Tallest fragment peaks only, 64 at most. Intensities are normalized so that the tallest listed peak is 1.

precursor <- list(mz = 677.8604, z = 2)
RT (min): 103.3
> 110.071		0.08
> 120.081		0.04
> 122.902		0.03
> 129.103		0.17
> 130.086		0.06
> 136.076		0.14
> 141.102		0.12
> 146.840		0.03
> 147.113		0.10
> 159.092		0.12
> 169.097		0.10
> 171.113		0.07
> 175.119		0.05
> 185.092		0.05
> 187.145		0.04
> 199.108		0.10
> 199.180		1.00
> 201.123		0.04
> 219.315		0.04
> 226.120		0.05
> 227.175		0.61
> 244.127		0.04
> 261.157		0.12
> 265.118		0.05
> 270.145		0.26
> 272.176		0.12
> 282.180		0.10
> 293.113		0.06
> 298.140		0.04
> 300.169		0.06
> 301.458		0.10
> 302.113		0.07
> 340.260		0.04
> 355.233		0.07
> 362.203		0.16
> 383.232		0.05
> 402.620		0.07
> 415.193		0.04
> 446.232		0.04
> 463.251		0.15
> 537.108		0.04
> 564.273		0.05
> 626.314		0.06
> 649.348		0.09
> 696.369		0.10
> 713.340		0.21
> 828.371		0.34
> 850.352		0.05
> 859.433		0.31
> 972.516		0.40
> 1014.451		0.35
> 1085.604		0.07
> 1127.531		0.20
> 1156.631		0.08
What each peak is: 147.113 -> y1 +K, 261.157 -> y2 +N, 362.203 -> y3 +T, 463.251 -> y4 +T, 626.314 -> y5 +Y, 713.340 -> y6 +S, 828.371 -> y7 +D, 1014.451 -> y8 +W, 1127.531 -> y9 +I, 564.273 -> y9^2+, 227.175 -> b2 +LI, 340.260 -> b3 +I, 129.103 -> y1-H2O, 130.086 -> y1-NH3, 244.127 -> y2-NH3, 199.180 -> a2, 265.118 -> YT internal, 272.176 -> IW-CO internal, 300.169 -> IW internal, 302.113 -> WD internal, 136.076 -> imm. Y, 159.092 -> imm. W
Call: LIIWDSYTTNK as its M+1 isotope
Estimated probability: 0.90
Theoretical neutral mass: 1352.6976 Da; Measured neutral mass: 1353.706 Da (M+1 peak)

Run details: The sample was sourced from Sus scrofa domesticus. For digestion, trypsin was used. Mass spectrometer Q Exactive HF, fragmentation HCD.